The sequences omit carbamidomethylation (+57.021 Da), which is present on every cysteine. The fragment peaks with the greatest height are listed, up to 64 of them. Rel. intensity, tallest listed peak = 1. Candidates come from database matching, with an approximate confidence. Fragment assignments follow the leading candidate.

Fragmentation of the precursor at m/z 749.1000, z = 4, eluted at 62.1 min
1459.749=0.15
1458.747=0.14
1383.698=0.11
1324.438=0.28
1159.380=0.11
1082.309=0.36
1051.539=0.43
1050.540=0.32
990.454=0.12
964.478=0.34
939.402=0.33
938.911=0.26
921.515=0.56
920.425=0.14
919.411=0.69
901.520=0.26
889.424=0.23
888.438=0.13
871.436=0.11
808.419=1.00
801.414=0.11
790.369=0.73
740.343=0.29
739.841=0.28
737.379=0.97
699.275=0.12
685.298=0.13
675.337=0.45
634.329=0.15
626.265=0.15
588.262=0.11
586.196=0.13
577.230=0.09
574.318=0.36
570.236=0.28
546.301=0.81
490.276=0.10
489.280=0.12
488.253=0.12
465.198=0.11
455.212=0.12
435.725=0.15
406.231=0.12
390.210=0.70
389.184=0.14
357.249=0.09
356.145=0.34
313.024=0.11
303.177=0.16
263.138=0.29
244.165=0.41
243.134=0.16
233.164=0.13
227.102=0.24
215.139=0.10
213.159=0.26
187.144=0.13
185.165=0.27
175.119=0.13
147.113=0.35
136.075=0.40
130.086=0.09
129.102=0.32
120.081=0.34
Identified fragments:
136.075,imm(Y)
175.119,y1
185.165,a2
213.159,b2
303.177,y2
356.145,internal PEE
390.210,y3
455.212,internal PEEV
489.280,y4
546.301,y5
588.262,b5-NH3
675.337,y6
790.369,y7
801.414,b7-H2O
888.438,b8-H2O
889.424,b8-NH3
919.411,y8
938.911,y17^2
990.454,y9
Possible sequences:
- VLDNYLTSPLPEEVDETSAEDEGVSQR isolated at M+1, 80%
- VLDN(deam)YLTSPLPEEVDETSAEDEGVSQR, 10%
Either deamidation, or the instrument picked a heavier isotope.
Taxon: Homo sapiens

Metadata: Sample source (organism): Homo sapiens. Protease for the digest: trypsin. MS/MS fragmentation: HCD.